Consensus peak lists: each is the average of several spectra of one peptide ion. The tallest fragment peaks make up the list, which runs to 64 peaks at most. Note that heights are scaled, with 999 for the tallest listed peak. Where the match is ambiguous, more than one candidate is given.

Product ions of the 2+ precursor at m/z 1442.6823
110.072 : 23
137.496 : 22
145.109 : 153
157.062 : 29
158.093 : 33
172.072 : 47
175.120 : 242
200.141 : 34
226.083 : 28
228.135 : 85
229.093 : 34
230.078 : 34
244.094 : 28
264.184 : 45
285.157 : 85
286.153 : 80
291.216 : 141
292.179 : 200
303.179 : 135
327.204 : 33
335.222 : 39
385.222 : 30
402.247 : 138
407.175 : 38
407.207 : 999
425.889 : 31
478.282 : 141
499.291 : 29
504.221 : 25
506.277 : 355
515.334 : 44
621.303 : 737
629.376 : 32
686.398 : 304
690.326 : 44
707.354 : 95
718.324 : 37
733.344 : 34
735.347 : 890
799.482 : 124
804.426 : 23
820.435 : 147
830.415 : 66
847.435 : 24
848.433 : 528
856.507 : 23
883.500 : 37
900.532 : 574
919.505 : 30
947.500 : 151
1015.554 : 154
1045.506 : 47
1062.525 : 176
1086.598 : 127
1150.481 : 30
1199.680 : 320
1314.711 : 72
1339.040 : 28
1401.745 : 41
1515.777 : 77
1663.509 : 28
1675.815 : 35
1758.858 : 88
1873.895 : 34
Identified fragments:
mz,ion
145.109,tag ion
158.093,y1-NH3+
172.072,int(GN)
175.120,y1+
200.141,int(NL-CO)
228.135,int(NL)
230.078,int(DN)
264.184,a1+
285.157,int(IGN)
286.153,y2-NH3+
292.179,b1+
303.179,y2+
327.204,int(NLV)
385.222,y3-NH3+
402.247,y3+
407.207,b2+
478.282,a3+
506.277,b3+
515.334,y4+
621.303,b4+
629.376,y5+
686.398,y6+
707.354,a5+
718.324,b5-NH3+
735.347,b5+
799.482,y7+
820.435,a6+
830.415,b6-H2O+
848.433,b6+
883.500,y8-NH3+
900.532,y8+
919.505,a7+
947.500,b7+
1015.554,y9+
1045.506,b8-NH3+
1062.525,b8+
1086.598,y10+
1199.680,y11+
1314.711,y12+
1401.745,y13+
1515.777,y14+
1675.815,y15+
1758.858,y16-CH4SO+
1873.895,y17-CH4SO+
Likeliest peptide: [iTRAQ4plex]-FDVDNLVDM[Oxidation]C[Carbamidomethyl]NSDLADTIGNLVQR [0.99]
PTMs: an iTRAQ 4-plex tag on the N-terminus, oxidation on M9 and carbamidomethylation on C10
Elemental formula: C117[13C]3H194N33[15N]O44S2
Explained intensity: 92%
Cleavages seen: 23 of 23
Order not fixed by the main ion series: none

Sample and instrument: Taxonomy: Plasmodium falciparum. Fragment ions were generated by HCD.